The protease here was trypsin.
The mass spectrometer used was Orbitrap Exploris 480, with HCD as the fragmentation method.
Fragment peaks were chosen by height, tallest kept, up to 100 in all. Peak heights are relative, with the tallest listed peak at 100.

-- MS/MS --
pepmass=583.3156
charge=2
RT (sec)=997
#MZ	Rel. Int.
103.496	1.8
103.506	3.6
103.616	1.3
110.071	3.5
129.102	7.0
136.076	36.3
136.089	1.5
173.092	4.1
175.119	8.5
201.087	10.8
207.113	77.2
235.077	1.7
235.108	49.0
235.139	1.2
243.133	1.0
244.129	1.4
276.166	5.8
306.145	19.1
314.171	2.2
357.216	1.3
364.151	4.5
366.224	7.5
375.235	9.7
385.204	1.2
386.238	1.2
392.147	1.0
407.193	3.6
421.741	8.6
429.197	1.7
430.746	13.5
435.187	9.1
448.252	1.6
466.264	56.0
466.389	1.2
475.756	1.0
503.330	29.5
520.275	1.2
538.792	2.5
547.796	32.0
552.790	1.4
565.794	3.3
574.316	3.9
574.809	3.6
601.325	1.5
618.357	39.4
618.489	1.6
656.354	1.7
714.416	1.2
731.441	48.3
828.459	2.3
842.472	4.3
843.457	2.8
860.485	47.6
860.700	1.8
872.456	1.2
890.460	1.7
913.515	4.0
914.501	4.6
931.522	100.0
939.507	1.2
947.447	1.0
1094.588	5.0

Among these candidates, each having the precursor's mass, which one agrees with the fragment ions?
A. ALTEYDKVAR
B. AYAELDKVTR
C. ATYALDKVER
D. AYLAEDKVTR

Answer: B
Count of matched b and y ions: 3 for A, 17 for B, 6 for C and 11 for D.

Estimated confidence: 99%
Assigned peaks: 175.119: y1, 276.166: y2, 375.235: y3, 503.330: y4, 618.357: y5, 731.441: y6, 366.224: y6++, 860.485: y7, 430.746: y7++, 931.522: y8, 466.264: y8++, 1094.588: y9, 547.796: y9++, 235.108: b2, 306.145: b3, 435.187: b4, 890.460: b8, 601.325: y5-NH3, 714.416: y6-NH3, 357.216: y6-H2O++, 842.472: y7-H2O, 843.457: y7-NH3, 421.741: y7-H2O++, 913.515: y8-H2O, 914.501: y8-NH3, 538.792: y9-H2O++, 872.456: b8-H2O, 207.113: a2, 407.193: a4, 173.092: AE-CO internal, 201.087: AE internal, 243.133: EL internal, 244.129: DK internal, 314.171: AEL internal, 364.151: YAE internal, 429.197: AELD internal, 136.076: imm(Y)